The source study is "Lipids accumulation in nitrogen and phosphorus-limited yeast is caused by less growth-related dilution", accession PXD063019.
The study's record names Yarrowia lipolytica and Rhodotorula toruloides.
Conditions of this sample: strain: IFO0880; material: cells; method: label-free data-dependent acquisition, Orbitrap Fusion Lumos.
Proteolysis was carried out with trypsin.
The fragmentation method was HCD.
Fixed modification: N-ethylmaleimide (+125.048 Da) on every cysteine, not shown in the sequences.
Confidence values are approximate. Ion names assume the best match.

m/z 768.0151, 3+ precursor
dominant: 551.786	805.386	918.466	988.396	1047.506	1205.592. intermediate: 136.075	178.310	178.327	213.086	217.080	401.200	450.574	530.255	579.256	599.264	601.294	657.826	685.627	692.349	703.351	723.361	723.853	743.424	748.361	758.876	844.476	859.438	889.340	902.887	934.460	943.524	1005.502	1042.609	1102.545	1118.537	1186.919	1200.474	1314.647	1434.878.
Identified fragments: {"imm(Y)": 136.08, "y10²⁺": 551.79, "y5": 579.26, "y12²⁺": 657.83, "y6": 692.35, "b8": 889.34, "y8": 934.46, "b9": 988.40, "y9": 1005.50, "y10": 1102.55, "b11": 1200.47, "y12": 1314.65}
Peptide candidates:
  YN(deam)GEHGTEVPDPAELLSTEDK (85%)
Mods: deamidation on N2; Elemental formula: C98H148N24O40; Error: -2.2 ppm; Intensity explained: 30%; Precursor neutral mass: 2301.023 Da; Residues whose order the peaks leave open: Y1-E8, P10-D11, E14-L15, S17-K21